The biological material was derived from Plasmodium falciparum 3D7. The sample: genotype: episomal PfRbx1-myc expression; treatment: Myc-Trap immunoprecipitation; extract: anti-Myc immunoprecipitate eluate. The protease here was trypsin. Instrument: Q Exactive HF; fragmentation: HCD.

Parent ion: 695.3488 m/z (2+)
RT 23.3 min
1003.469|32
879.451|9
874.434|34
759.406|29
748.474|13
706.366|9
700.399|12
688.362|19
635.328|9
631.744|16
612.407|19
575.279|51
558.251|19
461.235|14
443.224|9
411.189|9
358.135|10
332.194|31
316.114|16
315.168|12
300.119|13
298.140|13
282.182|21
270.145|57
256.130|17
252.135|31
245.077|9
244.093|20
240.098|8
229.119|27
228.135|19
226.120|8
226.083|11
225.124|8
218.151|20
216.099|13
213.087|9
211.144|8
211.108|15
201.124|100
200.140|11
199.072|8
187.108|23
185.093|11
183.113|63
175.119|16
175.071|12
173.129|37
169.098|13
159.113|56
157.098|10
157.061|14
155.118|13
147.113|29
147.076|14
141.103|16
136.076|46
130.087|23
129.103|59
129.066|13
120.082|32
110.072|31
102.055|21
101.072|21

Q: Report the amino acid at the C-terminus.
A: K, lysine.

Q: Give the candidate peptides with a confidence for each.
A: LSSVEDAINENAK [0.99]

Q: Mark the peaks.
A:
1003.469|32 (y9)
879.451|9 (?)
874.434|34 (y8)
759.406|29 (y7)
748.474|13 (?)
706.366|9 (?)
700.399|12 (?)
688.362|19 (y6)
635.328|9 (?)
631.744|16 (?)
612.407|19 (?)
575.279|51 (y5)
558.251|19 (y5-NH3)
461.235|14 (y4)
443.224|9 (y4-H2O)
411.189|9 (?)
358.135|10 (int(NEN))
332.194|31 (y3)
316.114|16 (int(EDA))
315.168|12 (y3-NH3)
300.119|13 (?)
298.140|13 (?)
282.182|21 (?)
270.145|57 (b3-H2O)
256.130|17 (?)
252.135|31 (?)
245.077|9 (int(ED))
244.093|20 (int(NE))
240.098|8 (?)
229.119|27 (int(VE))
228.135|19 (int(IN))
226.120|8 (?)
226.083|11 (int(NE-H2O))
225.124|8 (?)
218.151|20 (y2)
216.099|13 (int(NE-CO))
213.087|9 (?)
211.144|8 (?)
211.108|15 (int(VE-H2O))
201.124|100 (b2)
200.140|11 (y2-H2O)
199.072|8 (?)
187.108|23 (int(SV))
185.093|11 (?)
183.113|63 (b2-H2O)
175.119|16 (?)
175.071|12 (int(SS))
173.129|37 (a2)
169.098|13 (int(SV-H2O))
159.113|56 (int(SV-CO))
157.098|10 (?)
157.061|14 (int(SS-H2O))
155.118|13 (?)
147.113|29 (y1)
147.076|14 (int(SS-CO))
141.103|16 (?)
136.076|46 (?)
130.087|23 (y1-NH3)
129.103|59 (y1-H2O)
129.066|13 (?)
120.082|32 (?)
110.072|31 (?)
102.055|21 (imm. E)
101.072|21 (?)

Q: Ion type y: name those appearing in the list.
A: y1, y2, y3, y4, y5, y6, y7, y8 and y9.